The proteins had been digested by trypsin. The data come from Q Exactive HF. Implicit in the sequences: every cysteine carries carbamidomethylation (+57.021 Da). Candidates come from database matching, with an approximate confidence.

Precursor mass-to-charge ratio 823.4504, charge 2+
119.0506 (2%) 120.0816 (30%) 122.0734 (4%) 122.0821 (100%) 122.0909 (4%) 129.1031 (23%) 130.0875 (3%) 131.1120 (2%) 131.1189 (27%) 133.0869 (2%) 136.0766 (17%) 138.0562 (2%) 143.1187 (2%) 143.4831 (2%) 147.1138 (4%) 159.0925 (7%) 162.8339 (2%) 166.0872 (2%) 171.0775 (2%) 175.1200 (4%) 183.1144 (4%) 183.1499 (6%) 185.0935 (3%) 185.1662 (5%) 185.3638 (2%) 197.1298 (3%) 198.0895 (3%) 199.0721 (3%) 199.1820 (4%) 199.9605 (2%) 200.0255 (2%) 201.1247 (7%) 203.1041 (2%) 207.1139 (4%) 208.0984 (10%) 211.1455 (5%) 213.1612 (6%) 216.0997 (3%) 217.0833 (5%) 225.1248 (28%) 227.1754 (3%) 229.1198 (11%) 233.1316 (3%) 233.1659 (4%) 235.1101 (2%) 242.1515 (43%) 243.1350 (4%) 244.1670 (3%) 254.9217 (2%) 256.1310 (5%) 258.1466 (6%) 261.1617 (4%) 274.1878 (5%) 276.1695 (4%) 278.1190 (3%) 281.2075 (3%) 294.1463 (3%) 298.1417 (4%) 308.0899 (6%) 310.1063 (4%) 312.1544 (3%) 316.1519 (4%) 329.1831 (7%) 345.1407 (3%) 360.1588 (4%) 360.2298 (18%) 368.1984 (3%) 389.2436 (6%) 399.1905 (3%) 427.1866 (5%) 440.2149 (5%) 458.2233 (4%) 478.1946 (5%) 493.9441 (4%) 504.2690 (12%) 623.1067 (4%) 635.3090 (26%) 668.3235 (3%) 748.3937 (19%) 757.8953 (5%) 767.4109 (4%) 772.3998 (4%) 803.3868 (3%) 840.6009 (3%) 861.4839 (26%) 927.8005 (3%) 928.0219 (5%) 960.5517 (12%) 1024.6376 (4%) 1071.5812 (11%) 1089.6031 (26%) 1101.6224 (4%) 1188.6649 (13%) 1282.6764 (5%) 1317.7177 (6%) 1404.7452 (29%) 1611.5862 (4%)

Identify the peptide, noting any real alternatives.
{"LQSEVEVLIMDLEK": "90%"}

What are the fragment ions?
y1-18	129.1031
y1-17	130.0875
y1	147.1138
b2-17	225.1248
b2	242.1515
y2-18	258.1466
int SEV-18	298.1417
b3-17	312.1544
int SEV	316.1519
b3	329.1831
int QSE	345.1407
int IMD	360.1588
y3	389.2436
b4-18	440.2149
b4	458.2233
y4	504.2690
y5	635.3090
b6-18	668.3235
y6	748.3937
y13-18^2+	757.8953
b7-18	767.4109
y7	861.4839
y8	960.5517
y9-18	1071.5812
y9	1089.6031
y10	1188.6649
y11	1317.7177
y12	1404.7452

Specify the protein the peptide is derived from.
Putative myosin class ii heavy chain (A0A4D5RJP2, Ixodes scapularis), residues 343 to 356; it is shared, with other genes numbering 1.

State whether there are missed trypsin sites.
No site was missed.

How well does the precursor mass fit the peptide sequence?
Error +13.3 ppm vs. calculated m/z 823.4395.

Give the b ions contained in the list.
b2, b3 and b4.